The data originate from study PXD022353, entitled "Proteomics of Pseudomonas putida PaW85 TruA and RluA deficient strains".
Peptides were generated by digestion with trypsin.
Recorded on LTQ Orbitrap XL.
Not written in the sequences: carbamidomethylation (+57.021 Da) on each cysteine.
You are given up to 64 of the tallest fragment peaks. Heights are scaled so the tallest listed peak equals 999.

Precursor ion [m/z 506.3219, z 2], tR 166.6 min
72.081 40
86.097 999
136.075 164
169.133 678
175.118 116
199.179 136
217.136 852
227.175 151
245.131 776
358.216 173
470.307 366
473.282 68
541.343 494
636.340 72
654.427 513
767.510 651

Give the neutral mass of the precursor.
1010.629 Da [(m/z − 1.00728) × 2].

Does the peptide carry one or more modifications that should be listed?
None to report.

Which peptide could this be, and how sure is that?
LMLLAPVVR [99%]

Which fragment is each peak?
175.118 → y1 +R
470.307 → y4 +PVV
541.343 → y5 +A
654.427 → y6 +L
767.510 → y7 +L
245.131 → b2 +LM
358.216 → b3 +L
217.136 → a2
199.179 → int LL-CO
227.175 → int LL
72.081 → imm. V
86.097 → imm. L/I

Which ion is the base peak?
m/z 86.097 is imm. L/I: the immonium ion of leucine or isoleucine.

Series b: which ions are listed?
b2 and b3.